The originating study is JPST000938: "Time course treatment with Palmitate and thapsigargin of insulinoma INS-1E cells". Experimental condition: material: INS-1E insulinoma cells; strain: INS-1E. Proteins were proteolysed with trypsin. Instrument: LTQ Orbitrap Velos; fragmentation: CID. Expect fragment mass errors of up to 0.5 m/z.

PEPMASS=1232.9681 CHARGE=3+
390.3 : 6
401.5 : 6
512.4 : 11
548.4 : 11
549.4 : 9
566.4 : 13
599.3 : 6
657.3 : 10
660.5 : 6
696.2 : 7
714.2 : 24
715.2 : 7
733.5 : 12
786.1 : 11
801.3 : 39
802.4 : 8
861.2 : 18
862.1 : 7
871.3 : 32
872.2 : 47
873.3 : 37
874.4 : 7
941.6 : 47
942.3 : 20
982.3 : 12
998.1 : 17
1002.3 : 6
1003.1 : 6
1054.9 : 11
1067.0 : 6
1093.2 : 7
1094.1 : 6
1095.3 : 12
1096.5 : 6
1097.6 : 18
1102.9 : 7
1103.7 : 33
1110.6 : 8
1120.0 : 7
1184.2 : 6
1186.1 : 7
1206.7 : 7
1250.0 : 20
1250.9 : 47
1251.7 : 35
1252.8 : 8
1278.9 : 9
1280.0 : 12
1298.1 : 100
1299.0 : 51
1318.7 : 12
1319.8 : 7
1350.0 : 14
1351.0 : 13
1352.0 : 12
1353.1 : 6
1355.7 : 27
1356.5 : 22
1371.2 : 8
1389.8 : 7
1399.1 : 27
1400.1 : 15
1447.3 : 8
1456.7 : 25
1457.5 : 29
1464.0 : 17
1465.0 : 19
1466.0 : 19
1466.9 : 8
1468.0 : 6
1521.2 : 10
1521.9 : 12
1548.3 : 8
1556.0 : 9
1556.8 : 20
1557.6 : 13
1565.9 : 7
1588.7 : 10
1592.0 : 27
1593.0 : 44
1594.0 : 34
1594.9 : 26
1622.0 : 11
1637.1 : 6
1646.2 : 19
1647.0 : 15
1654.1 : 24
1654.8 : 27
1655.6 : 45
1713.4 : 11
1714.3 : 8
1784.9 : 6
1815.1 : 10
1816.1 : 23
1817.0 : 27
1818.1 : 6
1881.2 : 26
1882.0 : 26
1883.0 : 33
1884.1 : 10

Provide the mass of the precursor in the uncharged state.
Applying (m/z − 1.00728) × 3 yields 3695.882 Da.

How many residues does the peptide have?
A total of 30 residues.

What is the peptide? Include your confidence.
(ac)-SFIPVAEDSDFPIQNLPYGVFSTQSNPK(itraq8)PR (0.99)

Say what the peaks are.
b3 at 390.3 | y4 2+ at 401.5 | b6 at 657.3 | y10 2+ at 733.5 | y4 at 801.3 | y4 isotope at 802.4 | y14 2+ at 941.6 | y15 2+ at 998.1 | b19 2+ at 1067.0 | b10 or y27 3+ at 1103.7 | b11 at 1250.9 | b11 isotope at 1251.7 | y20 2+ at 1298.1 | y9 at 1318.7 | y21 2+ at 1355.7 | y22 2+ at 1399.1 | y23 2+ at 1456.7 | y10 at 1466.0 | y10 isotope at 1466.9 | y24 2+ at 1521.2 | b14 at 1588.7 | y12 at 1622.0 | y27 2+ at 1654.8 | b28 2+ at 1713.4 | b16 at 1816.1 | b16 isotope at 1817.0

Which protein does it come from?
Fumarylacetoacetase (Fah, P25093, Rattus norvegicus), residues 2 to 31.